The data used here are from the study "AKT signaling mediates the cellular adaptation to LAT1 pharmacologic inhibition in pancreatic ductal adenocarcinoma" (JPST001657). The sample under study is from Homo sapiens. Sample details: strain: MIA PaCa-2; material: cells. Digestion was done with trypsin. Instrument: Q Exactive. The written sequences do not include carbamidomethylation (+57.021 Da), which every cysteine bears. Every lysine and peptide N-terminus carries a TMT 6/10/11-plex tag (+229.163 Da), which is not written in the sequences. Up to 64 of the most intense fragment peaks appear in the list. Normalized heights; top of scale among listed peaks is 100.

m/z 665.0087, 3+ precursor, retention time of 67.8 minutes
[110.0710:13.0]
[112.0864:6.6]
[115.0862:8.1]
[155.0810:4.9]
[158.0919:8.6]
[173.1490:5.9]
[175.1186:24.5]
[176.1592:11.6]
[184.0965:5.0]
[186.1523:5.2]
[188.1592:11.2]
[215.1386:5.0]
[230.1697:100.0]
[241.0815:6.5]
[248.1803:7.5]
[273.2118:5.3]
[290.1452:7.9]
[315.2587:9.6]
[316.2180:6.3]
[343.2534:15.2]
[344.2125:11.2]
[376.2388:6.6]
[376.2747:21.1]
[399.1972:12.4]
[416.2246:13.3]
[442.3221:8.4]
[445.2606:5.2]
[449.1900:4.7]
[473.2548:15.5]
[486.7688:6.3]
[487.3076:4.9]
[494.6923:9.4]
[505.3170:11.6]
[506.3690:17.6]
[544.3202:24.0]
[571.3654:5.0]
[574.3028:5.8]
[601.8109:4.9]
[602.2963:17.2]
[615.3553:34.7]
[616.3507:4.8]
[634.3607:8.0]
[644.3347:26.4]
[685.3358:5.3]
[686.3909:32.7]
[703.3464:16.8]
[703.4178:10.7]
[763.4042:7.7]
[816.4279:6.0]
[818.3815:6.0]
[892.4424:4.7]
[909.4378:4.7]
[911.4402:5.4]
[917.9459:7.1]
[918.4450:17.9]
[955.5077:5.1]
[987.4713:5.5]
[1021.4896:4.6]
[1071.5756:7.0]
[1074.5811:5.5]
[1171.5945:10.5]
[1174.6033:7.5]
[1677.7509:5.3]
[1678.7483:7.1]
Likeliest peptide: NEETLREEEEEK (confidence 99%)
Mods: only the fixed ones
Explained intensity: 38%
Cleavages seen: 11 of 11
Protein match: Small ribosomal subunit protein mS25 (MRPS25, P82663)
Species: Homo sapiens
Residues whose order the peaks leave open: none
Labelled peaks:
[110.0710:13.0] = ?
[112.0864:6.6] = imm(R-NH3)
[115.0862:8.1] = ?
[155.0810:4.9] = ?
[158.0919:8.6] = ?
[173.1490:5.9] = ?
[175.1186:24.5] = ?
[176.1592:11.6] = ?
[184.0965:5.0] = ?
[186.1523:5.2] = ?
[188.1592:11.2] = ?
[215.1386:5.0] = ?
[230.1697:100.0] = intact tag
[241.0815:6.5] = ?
[248.1803:7.5] = ?
[273.2118:5.3] = ?
[290.1452:7.9] = ?
[315.2587:9.6] = ?
[316.2180:6.3] = a1
[343.2534:15.2] = ?
[344.2125:11.2] = b1
[376.2388:6.6] = ?
[376.2747:21.1] = y1
[399.1972:12.4] = ?
[416.2246:13.3] = ?
[442.3221:8.4] = ?
[445.2606:5.2] = a2
[449.1900:4.7] = ?
[473.2548:15.5] = b2
[486.7688:6.3] = b6++
[487.3076:4.9] = y2-H2O
[494.6923:9.4] = ?
[505.3170:11.6] = y2
[506.3690:17.6] = ?
[544.3202:24.0] = ?
[571.3654:5.0] = ?
[574.3028:5.8] = a3
[601.8109:4.9] = ?
[602.2963:17.2] = b3
[615.3553:34.7] = ?
[616.3507:4.8] = y3-H2O
[634.3607:8.0] = y3
[644.3347:26.4] = ?
[685.3358:5.3] = b4-H2O
[686.3909:32.7] = ?
[703.3464:16.8] = b4
[703.4178:10.7] = ?
[763.4042:7.7] = y4
[816.4279:6.0] = b5
[818.3815:6.0] = ?
[892.4424:4.7] = y5
[909.4378:4.7] = ?
[911.4402:5.4] = ?
[917.9459:7.1] = ?
[918.4450:17.9] = ?
[955.5077:5.1] = b6-NH3
[987.4713:5.5] = ?
[1021.4896:4.6] = y6
[1071.5756:7.0] = ?
[1074.5811:5.5] = ?
[1171.5945:10.5] = ?
[1174.6033:7.5] = ?
[1677.7509:5.3] = ?
[1678.7483:7.1] = ?